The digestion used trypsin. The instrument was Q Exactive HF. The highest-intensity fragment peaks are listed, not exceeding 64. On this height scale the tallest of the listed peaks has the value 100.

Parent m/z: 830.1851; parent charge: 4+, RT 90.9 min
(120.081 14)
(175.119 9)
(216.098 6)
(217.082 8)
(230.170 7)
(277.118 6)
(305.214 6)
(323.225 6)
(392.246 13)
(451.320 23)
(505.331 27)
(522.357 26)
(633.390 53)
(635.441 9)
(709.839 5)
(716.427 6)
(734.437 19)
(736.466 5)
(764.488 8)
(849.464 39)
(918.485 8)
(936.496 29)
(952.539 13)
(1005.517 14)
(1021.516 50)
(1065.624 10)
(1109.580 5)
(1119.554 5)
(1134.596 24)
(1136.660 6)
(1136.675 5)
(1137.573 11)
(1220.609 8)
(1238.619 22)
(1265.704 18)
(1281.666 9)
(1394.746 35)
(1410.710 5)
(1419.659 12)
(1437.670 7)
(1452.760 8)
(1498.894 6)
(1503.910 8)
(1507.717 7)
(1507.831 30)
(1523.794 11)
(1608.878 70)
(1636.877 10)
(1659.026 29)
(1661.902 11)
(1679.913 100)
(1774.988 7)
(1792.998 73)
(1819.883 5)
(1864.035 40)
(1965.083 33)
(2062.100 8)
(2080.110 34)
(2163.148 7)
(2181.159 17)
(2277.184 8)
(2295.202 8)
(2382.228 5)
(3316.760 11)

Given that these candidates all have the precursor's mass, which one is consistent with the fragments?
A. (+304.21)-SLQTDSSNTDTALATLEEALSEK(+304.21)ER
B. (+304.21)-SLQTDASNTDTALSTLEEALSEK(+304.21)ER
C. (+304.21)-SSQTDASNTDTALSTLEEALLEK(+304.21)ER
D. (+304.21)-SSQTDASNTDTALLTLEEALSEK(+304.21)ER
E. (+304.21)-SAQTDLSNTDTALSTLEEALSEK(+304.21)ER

Answer: A

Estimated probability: 0.99
Fragment annotation: 1679.913 [y12] | 1792.998 [y13] | 1608.878 [y11] | 633.390 [b3] | 1864.035 [y14] | 849.464 [b5] | 1394.746 [y9] | 2080.110 [y16] | 1965.083 [y15] | 1507.831 [y10] | 936.496 [b6] | 505.331 [b2] | 1238.619 [b9] | 734.437 [b4] | 1265.704 [y8] | 2181.159 [y17] | 1005.517 [b7-H2O] | 952.539 [y5] | 392.246 [b1] | 1137.573 [b8] | 1661.902 [y12-H2O] | 1065.624 [y6] | 175.119 [y1] | 2062.100 [y16-H2O] | 918.485 [b6-H2O] | 1220.609 [b9-H2O] | 2277.184 [y18-H2O] | 2295.202 [y18] | 217.082 [internal-TD] | 1507.717 [b12-H2O] | 2163.148 [y17-H2O] | 1774.988 [y13-H2O] | 1437.670 [b11-NH3] | 1136.660 [y7] | 305.214 [cleaved tag] | 216.098 [internal-NT] | 716.427 [b4-H2O] | 1119.554 [b8-H2O] | 1109.580 [a8] | 2382.228 [y19] | 736.466 [y3]